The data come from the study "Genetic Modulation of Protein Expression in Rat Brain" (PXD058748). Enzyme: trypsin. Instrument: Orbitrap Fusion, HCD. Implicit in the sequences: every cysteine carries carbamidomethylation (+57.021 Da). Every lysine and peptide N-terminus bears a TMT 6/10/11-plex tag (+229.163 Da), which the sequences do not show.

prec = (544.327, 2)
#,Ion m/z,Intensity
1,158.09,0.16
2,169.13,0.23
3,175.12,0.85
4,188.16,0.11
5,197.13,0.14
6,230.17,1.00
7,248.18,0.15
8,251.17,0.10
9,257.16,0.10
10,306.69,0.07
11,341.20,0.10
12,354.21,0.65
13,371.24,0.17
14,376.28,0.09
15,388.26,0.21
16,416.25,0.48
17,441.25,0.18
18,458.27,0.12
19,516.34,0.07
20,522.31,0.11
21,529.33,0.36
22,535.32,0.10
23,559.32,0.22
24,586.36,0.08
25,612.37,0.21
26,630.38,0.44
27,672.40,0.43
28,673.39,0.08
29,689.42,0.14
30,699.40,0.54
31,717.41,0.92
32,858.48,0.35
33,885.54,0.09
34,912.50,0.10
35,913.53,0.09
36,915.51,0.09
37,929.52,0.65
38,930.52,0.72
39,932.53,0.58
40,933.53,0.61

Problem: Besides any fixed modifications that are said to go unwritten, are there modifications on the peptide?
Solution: The answer is no.

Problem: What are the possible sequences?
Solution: WLTSPVR
Chance of being right: 0.99

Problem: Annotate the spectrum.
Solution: 230.17 cleaved tag, 717.41 b4, 175.12 y1, 354.21 y3-NH3, 699.40 b4-H2O, 416.25 b1, 630.38 b3, 672.40 y6, 529.33 b2, 169.13 PV-CO internal, 559.32 y5, 612.37 b3-H2O, 388.26 a1, 441.25 y4-NH3, 371.24 y3, 158.09 y1-NH3, 197.13 PV internal, 689.42 a4, 458.27 y4, 257.16 y2-NH3, 535.32 precursor-H2O++, 885.54 a6, 913.53 b6